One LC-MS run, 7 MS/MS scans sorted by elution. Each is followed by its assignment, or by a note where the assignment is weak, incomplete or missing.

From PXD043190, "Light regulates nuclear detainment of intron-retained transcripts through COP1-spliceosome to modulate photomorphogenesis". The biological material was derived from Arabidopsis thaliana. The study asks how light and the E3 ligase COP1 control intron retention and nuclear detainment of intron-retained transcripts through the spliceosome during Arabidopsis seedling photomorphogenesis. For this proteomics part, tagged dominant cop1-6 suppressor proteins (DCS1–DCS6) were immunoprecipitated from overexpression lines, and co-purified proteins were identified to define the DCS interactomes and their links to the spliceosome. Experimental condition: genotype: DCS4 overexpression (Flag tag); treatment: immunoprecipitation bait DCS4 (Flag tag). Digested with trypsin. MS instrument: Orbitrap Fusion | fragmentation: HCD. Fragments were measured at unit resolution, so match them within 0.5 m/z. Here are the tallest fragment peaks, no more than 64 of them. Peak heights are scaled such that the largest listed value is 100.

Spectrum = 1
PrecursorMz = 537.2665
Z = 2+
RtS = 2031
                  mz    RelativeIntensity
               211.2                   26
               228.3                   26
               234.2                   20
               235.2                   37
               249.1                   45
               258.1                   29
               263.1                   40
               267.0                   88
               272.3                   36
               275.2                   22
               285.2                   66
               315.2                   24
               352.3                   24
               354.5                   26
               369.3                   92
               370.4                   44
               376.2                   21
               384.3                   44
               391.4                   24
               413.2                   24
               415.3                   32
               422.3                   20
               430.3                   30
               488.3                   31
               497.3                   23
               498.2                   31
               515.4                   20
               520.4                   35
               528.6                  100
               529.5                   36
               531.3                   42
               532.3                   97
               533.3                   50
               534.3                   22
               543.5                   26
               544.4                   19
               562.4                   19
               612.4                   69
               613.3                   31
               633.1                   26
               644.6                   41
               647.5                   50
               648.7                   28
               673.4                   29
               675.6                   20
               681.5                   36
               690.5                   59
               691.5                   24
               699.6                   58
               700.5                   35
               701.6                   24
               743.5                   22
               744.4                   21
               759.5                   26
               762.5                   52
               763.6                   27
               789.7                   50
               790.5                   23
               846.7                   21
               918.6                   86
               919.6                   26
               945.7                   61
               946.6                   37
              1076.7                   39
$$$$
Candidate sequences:
1) KGEDLFVEH [almost certain]
Assigned peaks:
  285.2 y(2)+
  384.3 y(3)+
  531.3 y(4)+
  644.6 y(5)+
  759.5 y(6)+
  945.7 y(8)+
  315.2 b(3)+
  430.3 b(4)+
  543.5 b(5)+
  690.5 b(6)+
  789.7 b(7)+
  918.6 b(8)+
  413.2 b(4)-NH3+
  673.4 b(6)-NH3+
  528.6 p-H2O++
  691.5 b(6)+ isotope
  790.5 b(7)+ isotope
  919.6 b(8)+ isotope
  946.6 y(8)+ isotope

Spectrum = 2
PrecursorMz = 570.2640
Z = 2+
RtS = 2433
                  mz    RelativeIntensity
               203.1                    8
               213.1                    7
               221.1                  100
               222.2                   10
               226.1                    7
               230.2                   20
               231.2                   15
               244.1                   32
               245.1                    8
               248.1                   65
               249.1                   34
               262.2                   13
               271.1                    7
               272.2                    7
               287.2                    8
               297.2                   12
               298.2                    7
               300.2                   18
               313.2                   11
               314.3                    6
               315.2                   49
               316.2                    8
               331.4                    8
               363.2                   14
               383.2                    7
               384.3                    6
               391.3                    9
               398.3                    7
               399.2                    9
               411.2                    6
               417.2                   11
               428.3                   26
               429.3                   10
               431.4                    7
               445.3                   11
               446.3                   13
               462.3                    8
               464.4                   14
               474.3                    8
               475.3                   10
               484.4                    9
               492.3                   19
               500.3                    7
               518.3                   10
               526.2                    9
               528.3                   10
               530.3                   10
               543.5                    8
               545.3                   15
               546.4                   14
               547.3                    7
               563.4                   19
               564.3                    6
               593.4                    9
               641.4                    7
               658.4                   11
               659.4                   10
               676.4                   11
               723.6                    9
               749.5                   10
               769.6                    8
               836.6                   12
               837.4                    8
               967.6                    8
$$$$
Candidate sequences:
1) TFNEALDTTQ [almost certain]
Assigned peaks:
  248.1 y(2)+
  363.2 b(3)+
  492.3 b(4)+
  563.4 b(5)+
  676.4 b(6)+
  230.2 y(2)-H2O+
  446.3 y(4)-H2O+
  474.3 b(4)-H2O+
  475.3 b(4)-NH3+
  545.3 b(5)-H2O+
  658.4 b(6)-H2O+
  221.1 a(2)+
  464.4 y(4)+ or a(4)+
  564.3 b(5)+ isotope

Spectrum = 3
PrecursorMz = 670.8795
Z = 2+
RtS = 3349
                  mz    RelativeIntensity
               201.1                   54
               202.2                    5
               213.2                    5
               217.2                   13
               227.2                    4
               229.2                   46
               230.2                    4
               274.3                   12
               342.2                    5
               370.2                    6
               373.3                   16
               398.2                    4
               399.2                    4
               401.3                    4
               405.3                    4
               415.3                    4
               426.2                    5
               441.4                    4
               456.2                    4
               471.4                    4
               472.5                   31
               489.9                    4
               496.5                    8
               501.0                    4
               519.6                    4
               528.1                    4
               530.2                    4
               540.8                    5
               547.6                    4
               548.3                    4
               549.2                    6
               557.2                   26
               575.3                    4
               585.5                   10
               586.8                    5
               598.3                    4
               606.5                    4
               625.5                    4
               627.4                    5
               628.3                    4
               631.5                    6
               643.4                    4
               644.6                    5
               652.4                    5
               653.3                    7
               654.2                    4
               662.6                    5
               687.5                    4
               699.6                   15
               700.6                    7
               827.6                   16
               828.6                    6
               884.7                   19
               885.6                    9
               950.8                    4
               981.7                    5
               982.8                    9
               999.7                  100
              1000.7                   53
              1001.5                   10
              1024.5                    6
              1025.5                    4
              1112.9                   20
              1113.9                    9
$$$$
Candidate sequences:
1) DLLN[Deamidated]GQNIVVVR [highly likely]
Assigned peaks:
  274.3 y(2)+
  373.3 y(3)+
  472.5 y(4)+
  585.5 y(5)+
  699.6 y(6)+
  827.6 y(7)+
  884.7 y(8)+
  999.7 y(9)+
  1112.9 y(10)+
  557.2 y(10)++
  229.2 b(2)+
  342.2 b(3)+
  982.8 y(9)-NH3+
  496.5 b(5)-H2O+
  625.5 b(6)-NH3+
  201.1 a(2)+
  700.6 y(6)+ isotope
  828.6 y(7)+ isotope
  885.6 y(8)+ isotope
  1000.7 y(9)+ isotope
  1113.9 y(10)+ isotope

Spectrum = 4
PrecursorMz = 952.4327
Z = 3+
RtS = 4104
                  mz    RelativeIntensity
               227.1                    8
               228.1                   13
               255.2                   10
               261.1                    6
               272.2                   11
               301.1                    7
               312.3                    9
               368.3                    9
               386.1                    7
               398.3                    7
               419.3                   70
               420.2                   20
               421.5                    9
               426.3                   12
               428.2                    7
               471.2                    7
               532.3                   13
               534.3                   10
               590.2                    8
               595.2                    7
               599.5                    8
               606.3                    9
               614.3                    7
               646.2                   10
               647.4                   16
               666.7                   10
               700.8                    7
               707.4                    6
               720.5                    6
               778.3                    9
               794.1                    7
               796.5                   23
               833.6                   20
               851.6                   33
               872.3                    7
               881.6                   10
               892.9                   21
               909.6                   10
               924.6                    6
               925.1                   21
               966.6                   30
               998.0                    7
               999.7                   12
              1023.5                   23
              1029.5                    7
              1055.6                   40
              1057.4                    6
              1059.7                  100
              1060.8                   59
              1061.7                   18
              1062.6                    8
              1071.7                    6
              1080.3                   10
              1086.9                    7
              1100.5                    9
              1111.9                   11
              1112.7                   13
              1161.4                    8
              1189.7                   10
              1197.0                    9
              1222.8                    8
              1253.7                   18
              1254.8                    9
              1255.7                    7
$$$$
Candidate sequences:
1) GLGGEGYLNFM[Oxidation]GNEFGHPEWIDFPR [almost certain]
Assigned peaks:
  272.2 y(2)+
  419.3 y(3)+
  534.3 y(4)+
  647.4 y(5)+
  833.6 y(6)+
  1059.7 y(8)+
  1253.7 y(10)+
  924.6 y(15)++
  998.0 y(16)++
  1111.9 y(18)++
  228.1 b(3)+
  471.2 b(6)+
  255.2 y(2)-NH3+
  420.2 y(3)+ isotope
  1060.8 y(8)+ isotope
  1254.8 y(10)+ isotope

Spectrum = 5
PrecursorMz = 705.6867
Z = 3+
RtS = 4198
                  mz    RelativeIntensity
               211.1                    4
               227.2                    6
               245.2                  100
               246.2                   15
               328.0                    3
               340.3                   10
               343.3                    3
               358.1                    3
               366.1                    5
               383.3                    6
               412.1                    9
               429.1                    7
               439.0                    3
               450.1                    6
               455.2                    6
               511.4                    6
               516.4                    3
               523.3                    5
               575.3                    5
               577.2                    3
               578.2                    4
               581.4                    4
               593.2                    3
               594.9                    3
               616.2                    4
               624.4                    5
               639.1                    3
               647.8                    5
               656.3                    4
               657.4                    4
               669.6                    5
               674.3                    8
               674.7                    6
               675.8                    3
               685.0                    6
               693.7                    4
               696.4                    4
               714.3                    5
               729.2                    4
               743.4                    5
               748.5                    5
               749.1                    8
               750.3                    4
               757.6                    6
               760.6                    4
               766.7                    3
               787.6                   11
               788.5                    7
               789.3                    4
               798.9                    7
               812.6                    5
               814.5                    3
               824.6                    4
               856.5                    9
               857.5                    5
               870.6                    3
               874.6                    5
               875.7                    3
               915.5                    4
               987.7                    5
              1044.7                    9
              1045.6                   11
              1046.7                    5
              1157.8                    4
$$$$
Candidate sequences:
1) YPDAQVISLGIGDTTEPIPE [almost certain]
Assigned peaks:
  245.2 y(2)+
  455.2 y(4)+
  575.3 b(5)+
  674.3 b(6)+
  787.6 b(7)+
  874.6 b(8)+
  987.7 b(9)+
  1044.7 b(10)+
  1157.8 b(11)+
  227.2 y(2)-H2O+
  340.3 y(3)-H2O+
  856.5 b(8)-H2O+
  788.5 b(7)+ isotope

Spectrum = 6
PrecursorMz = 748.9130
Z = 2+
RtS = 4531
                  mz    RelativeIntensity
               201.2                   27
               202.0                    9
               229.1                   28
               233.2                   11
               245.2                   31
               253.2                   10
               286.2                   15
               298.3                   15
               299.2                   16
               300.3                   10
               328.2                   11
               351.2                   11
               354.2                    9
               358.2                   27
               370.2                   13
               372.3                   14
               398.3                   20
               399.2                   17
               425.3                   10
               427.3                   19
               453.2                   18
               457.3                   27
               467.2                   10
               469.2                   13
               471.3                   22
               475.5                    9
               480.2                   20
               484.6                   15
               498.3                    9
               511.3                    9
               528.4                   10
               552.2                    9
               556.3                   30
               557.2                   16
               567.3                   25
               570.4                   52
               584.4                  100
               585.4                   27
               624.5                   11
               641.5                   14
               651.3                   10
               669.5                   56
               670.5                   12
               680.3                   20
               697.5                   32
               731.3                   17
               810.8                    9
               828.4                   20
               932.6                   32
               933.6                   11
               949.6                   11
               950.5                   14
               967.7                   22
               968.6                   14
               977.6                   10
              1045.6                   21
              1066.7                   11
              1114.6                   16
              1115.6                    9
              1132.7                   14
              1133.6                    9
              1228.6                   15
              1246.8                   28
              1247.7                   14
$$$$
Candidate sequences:
1) VVVEELPSNVADLL [almost certain]
Assigned peaks:
  245.2 y(2)+
  731.3 y(7)+
  828.4 y(8)+
  298.3 b(3)+
  427.3 b(4)+
  556.3 b(5)+
  669.5 b(6)+
  967.7 b(9)+
  1066.7 b(10)+
  651.3 b(6)-H2O+
  949.6 b(9)-H2O+
  950.5 b(9)-NH3+
  670.5 b(6)+ isotope
  968.6 b(9)+ isotope

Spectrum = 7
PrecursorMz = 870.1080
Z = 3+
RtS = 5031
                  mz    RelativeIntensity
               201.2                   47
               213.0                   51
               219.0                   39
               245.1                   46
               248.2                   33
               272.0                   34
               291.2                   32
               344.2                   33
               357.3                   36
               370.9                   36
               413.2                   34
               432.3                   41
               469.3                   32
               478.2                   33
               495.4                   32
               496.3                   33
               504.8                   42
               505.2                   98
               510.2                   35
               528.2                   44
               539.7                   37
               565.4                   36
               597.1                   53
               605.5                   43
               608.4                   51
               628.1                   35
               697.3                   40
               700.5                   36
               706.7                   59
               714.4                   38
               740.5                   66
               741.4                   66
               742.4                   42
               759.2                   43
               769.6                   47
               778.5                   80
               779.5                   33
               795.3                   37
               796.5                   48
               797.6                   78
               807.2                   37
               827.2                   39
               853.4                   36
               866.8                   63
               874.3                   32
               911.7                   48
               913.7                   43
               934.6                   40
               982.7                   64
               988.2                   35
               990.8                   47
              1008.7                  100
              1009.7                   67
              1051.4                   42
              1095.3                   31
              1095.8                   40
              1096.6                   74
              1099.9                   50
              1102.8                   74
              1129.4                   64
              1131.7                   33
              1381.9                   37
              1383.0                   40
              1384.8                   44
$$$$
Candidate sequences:
1) AVENGPDLSVFVGDLSPDVTDVLLH [more likely than not]
Assigned peaks:
  697.3 y(6)+
  911.7 y(8)+
  1008.7 y(9)+
  1095.8 y(10)+
  740.5 y(14)++
  982.7 b(10)+
  796.5 y(7)+ or b(8)+
  1009.7 y(9)+ isotope